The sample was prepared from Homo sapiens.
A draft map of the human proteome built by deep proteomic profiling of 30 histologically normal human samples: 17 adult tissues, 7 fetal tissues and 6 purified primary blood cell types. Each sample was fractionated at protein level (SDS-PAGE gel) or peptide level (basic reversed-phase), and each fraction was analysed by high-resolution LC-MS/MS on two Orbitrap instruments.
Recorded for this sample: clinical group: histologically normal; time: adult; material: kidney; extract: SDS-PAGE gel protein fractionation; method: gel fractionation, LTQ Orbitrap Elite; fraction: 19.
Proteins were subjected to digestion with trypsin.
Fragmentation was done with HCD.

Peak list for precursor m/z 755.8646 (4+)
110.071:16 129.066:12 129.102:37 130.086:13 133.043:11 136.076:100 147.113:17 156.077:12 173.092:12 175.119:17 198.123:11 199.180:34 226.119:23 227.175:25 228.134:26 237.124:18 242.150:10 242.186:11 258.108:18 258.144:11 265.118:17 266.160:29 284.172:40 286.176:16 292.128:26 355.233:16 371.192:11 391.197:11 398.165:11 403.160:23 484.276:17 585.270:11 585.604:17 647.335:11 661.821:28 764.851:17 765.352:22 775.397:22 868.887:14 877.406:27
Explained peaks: 110.071: immonium H; 129.102: y1-H2O; 130.086: y1-NH3; 136.076: immonium Y; 147.113: y1; 198.123: int PQ-CO; 199.180: a2; 226.119: int PQ; 227.175: b2; 228.134: int QV; 237.124: int YT-CO; 242.150: int LQ; 258.108: int QE; 258.144: int KE; 265.118: int YT; 266.160: y2-H2O; 284.172: y2; 292.128: int YQ; 355.233: b3; 371.192: int LQE; 391.197: int YQV; 398.165: int PQGD; 484.276: b4; 585.270: y16^3; 585.604: y16^3 isotope; 647.335: b5; 764.851: y14^2; 765.352: y14^2 isotope; 775.397: b6; 868.887: y16-NH3^2; 877.406: y16^2
Top hit: ILQEYQVQYTPQGDSDNGKENQTVHK picked at isotope +1
Match probability: 0.90
Next best: n/a
PTMs: none
Calculated mass: 3018.4319 Da
Cleavages seen: 9 of 25
Residues the ladder does not order: V7-T10, P11-Q12, G13-V24